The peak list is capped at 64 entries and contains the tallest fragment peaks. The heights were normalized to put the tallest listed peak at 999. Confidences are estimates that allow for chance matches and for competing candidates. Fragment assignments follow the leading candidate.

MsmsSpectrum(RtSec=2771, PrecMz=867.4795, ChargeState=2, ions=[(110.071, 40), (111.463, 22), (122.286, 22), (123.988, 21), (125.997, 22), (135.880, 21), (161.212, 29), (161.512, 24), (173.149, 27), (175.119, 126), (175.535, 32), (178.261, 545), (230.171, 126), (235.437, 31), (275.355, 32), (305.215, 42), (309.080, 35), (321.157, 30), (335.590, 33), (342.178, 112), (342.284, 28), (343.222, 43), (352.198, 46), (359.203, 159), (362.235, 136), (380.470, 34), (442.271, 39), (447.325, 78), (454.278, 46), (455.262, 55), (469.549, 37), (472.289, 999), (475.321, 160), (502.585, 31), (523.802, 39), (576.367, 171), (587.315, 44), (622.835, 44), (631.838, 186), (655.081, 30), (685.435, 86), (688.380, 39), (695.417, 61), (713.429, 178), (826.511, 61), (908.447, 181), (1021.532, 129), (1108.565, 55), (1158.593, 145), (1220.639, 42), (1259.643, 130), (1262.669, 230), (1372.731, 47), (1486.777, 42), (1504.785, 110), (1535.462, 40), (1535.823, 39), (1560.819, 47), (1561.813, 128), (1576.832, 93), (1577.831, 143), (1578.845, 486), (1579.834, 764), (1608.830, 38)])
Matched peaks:
110.071	imm H
175.119	y1
305.215	tag ion
342.178	y3-NH3
352.198	internal-ITH
359.203	y3
362.235	b1
442.271	b6^2
447.325	a2
454.278	y4-H2O
455.262	y4-NH3
472.289	y4
475.321	b2
523.802	b7^2
576.367	b3
587.315	y5
622.835	b9-H2O^2
631.838	b9^2
685.435	a4
688.380	b10^2
695.417	b4-H2O
713.429	b4
826.511	b5
908.447	y8
1021.532	y9
1158.593	y10
1259.643	y11
1262.669	b9
1372.731	y12
Hits:
* (tmtpro)-GITHIGYTDLPSR, almost certain
Modifications: a TMTpro tag on the N-terminus | Formula: C71[13C]7H125N19[15N]2O23 | Mass error: +0.7 ppm | Cleavages seen: 11 of 12 | From protein: NAD(P) transhydrogenase, mitochondrial (Nnt, Q61941) | Location: 367-379 | Species: Mus musculus | Residues the ladder does not order: P11-S12

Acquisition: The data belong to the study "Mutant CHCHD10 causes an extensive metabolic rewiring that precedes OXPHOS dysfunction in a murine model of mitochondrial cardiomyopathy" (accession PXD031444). Material from Mus musculus was analysed. Conditions of this sample: material: heart. Digested with trypsin. Measured on Orbitrap Fusion Lumos (HCD).